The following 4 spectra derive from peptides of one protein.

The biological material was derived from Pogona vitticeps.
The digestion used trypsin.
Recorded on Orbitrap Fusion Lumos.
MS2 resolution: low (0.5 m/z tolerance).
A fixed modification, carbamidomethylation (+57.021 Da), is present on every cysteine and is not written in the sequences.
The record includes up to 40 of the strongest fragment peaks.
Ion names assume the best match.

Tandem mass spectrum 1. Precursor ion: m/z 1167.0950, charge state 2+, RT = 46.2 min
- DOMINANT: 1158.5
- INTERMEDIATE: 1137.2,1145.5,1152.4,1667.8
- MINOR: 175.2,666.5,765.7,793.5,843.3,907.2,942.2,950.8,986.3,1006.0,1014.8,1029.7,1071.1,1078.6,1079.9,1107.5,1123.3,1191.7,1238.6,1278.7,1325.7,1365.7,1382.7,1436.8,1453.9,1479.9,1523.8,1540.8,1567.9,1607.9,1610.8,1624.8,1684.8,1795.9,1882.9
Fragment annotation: 175.2 = y1 | 666.5 = y5 | 843.3 = y16 2+ | 950.8 = y18 2+ | 1014.8 = y20 2+ | 1029.7 = b21 2+ | 1078.6 = y9-NH3 | 1107.5 = b13-H2O | 1158.5 = p-H2O 2+ | 1238.6 = b14 | 1278.7 = y11-NH3 | 1325.7 = b15 | 1365.7 = y12-NH3 | 1523.8 = y14-NH3 | 1610.8 = y15-NH3 | 1667.8 = b18 | 1684.8 = y16
Putative peptide: ASFGASKGSSASSISSRVYQVTR 99%

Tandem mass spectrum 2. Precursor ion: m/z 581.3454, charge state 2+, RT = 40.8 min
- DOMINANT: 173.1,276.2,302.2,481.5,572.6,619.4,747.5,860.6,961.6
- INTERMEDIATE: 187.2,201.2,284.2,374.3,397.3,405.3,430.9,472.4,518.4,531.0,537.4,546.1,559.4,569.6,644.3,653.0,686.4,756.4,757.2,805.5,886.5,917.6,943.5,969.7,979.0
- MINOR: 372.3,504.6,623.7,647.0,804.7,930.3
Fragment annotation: 173.1 = a2 | 201.2 = b2 | 276.2 = y2 | 284.2 = b3-H2O | 302.2 = b3 | 374.3 = y6 2+ | 397.3 = b4-H2O | 405.3 = y3 | 430.9 = y7 2+ | 472.4 = y8-H2O 2+ | 481.5 = y8 2+ | 518.4 = y4 | 531.0 = y9 2+ | 572.6 = p-H2O 2+ | 619.4 = y5 | 644.3 = b6 | 747.5 = y6 | 860.6 = y7 | 886.5 = b8 | 943.5 = y8-H2O | 961.6 = y8 | 969.7 = b9-H2O
Putative peptide: TVTIKTIETR 99%

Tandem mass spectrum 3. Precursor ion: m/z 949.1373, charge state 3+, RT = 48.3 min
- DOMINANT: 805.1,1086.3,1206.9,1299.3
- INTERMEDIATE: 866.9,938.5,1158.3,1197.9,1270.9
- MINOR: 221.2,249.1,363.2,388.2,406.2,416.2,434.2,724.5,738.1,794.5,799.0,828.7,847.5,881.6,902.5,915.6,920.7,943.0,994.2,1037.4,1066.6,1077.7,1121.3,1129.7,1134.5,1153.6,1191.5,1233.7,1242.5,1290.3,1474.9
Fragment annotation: 221.2 = a2 | 249.1 = b2 | 363.2 = b4 | 406.2 = a5 | 416.2 = b5-H2O | 434.2 = b5 | 794.5 = y8 | 805.1 = y25 3+ | 828.7 = y26 3+ | 866.9 = y28 3+ | 881.6 = y9 | 915.6 = y29 3+ | 920.7 = y19 2+ | 938.5 = y10 | 1066.6 = y11 | 1086.3 = y22 2+ | 1129.7 = y23 2+ | 1153.6 = y12 | 1158.3 = y24 2+ | 1197.9 = y25-H2O 2+ | 1206.9 = y25 2+ | 1270.9 = y27 2+ | 1290.3 = y28-H2O 2+ | 1299.3 = y28 2+
Putative peptide: TFGGAPGSPSFPRASFGASKGSSASSISSR 99%

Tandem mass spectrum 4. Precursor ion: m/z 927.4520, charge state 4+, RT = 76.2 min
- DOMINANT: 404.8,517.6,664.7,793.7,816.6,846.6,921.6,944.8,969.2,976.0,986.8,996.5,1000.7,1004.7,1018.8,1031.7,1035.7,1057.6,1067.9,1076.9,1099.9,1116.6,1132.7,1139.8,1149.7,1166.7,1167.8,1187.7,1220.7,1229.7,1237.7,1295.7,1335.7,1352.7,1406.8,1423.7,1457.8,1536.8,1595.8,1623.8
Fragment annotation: 517.6 = y4 | 664.7 = y5 | 793.7 = y6 | 846.6 = b8 | 921.6 = y7 | 969.2 = b19 2+ | 986.8 = b10-H2O | 1004.7 = b10 | 1035.7 = y8 | 1076.9 = y29 3+ | 1149.7 = b11-H2O or y9-NH3 | 1166.7 = y9 | 1220.7 = y10-NH3 | 1237.7 = y10 | 1295.7 = b12 | 1335.7 = b13-NH3 or y11-NH3 | 1352.7 = y11 or b13 | 1406.8 = b14-NH3 or y12-NH3 | 1423.7 = y12 or b14 | 1457.8 = b28 2+ | 1536.8 = y13 | 1595.8 = b16 or b30 2+ | 1623.8 = y14
Putative peptide: ASYSAPLRSAYQGAGDLLDFSLADAMNQEFLQTR 99%

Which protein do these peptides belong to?
Desmin (DES, A0A6J0THG0).

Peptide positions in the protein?
TFGGAPGSPSFPRASFGASKGSSASSISSR (17-46), ASFGASKGSSASSISSRVYQVTR (30-52), ASYSAPLRSAYQGAGDLLDFSLADAMNQEFLQTR (64-97), TVTIKTIETR (437-446).

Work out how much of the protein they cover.
17% coverage, from 80 of 462 residues.